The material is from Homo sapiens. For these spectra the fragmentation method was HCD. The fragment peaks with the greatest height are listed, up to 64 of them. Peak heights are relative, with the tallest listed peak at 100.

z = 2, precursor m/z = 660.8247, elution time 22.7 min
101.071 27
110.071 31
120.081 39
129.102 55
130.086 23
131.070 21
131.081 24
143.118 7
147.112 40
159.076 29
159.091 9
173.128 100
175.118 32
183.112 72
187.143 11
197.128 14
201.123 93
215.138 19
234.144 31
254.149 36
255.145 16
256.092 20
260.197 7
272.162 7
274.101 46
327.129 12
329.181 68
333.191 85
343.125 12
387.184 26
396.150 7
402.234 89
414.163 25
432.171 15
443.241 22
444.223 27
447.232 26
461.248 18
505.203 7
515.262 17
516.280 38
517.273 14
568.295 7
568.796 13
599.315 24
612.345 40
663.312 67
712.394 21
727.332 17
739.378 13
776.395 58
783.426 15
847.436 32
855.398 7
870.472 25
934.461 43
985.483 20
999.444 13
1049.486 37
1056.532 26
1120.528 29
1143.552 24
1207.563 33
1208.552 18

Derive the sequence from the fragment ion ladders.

Charge 2+ and m/z 660.8247 put the neutral mass of the precursor at 1319.635 Da.

y fragments, read from the C-terminus, starting with one water and one proton (19.018):
y1 147.112: +128.094 = K
y2 234.144: +87.032 = S
y4 402.234: +168.090 = tentatively A + P, order unknown
y5 516.280: +114.046 = N
y6 663.312: +147.032 = M(+15.99)
y7 776.395: +113.083 = L/I
y8 847.436: +71.041 = A
y9 934.461: +87.025 = S
y10 1049.486: +115.025 = D
y11 1120.528: +71.042 = A
y12 1207.563: +87.035 = S
Last y ion to whole peptide (MH+): 113.08 = L/I

Series: b; read from: N-terminus; start: a proton (1.007):
b2 201.123: +200.116 = tentatively L/I + S, or T + V, order unknown
b3 272.162: +71.039 = A
b4 387.184: +115.022 = D

Result: LSADSALM[Oxidation]N[168.090 Da]SK, incomplete where a mass is shown. Any L could be I.

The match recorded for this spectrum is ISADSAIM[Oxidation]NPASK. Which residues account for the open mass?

Gap 168.090 -> PA (168.090)
Calculated mass 1319.639 Da; observed 1319.635 Da.

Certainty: confident
Peak annotations: 129.10 (y1-H2O); 130.09 (y1-NH3); 131.08 (internal-SA-CO); 147.11 (y1); 159.08 (internal-SA); 173.13 (a2); 183.11 (b2-H2O); 201.12 (b2); 234.14 (y2); 254.15 (b3-H2O); 256.09 (internal-SAD-H2O); 272.16 (b3); 274.10 (internal-SAD); 387.18 (b4); 402.23 (y4); 516.28 (y5); 599.32 (y6-CH4SO); 663.31 (y6); 712.39 (y7-CH4SO); 776.40 (y7); 847.44 (y8); 934.46 (y9); 999.44 (b10-NH3); 1049.49 (y10); 1056.53 (y11-CH4SO); 1120.53 (y11); 1207.56 (y12)